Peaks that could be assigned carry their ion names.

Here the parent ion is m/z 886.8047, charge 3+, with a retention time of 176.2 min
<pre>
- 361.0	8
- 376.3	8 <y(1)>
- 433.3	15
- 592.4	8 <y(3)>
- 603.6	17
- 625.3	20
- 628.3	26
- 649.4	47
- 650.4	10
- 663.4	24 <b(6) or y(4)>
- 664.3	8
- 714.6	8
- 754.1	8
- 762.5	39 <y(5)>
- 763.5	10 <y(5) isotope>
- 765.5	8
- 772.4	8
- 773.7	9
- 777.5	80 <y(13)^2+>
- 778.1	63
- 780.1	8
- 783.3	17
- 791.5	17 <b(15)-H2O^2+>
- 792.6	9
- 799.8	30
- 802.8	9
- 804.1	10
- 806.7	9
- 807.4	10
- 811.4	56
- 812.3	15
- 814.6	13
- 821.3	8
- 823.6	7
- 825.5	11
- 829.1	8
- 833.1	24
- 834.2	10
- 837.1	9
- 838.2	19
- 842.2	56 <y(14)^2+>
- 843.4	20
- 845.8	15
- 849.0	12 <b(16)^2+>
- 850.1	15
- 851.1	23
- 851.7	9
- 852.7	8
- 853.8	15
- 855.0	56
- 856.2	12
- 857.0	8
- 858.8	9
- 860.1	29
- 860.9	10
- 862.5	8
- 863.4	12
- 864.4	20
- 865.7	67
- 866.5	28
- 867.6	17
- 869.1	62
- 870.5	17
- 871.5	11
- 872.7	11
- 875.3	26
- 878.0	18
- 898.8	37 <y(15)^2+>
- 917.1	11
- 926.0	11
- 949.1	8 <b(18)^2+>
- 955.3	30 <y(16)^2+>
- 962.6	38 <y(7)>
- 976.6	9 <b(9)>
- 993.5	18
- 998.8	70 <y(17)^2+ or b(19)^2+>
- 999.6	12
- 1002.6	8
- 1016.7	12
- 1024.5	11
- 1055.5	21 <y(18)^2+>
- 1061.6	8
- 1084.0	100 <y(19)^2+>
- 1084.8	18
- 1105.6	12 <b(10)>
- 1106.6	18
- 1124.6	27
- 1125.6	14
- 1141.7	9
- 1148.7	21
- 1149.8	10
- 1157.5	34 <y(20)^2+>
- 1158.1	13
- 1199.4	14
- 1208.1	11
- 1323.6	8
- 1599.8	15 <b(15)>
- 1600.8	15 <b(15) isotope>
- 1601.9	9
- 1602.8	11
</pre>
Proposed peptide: M(ox)PTFGLSLLEPRPSGPEAVAESK(tmt)
Confidence: tentative
Competing matches: MP(ox)TFGLSLLEPRPSGPEAVAESK(tmt), tentative
The fragments leave the site open.
From protein: Periaxin (Prx, O55103); Species: Mus musculus

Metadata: Sample origin: Mus musculus. Enzyme used for proteolysis: trypsin. The measurements used Orbitrap Fusion Lumos as the mass spectrometer and CID for fragmentation. Expect fragment mass errors of up to 0.5 m/z.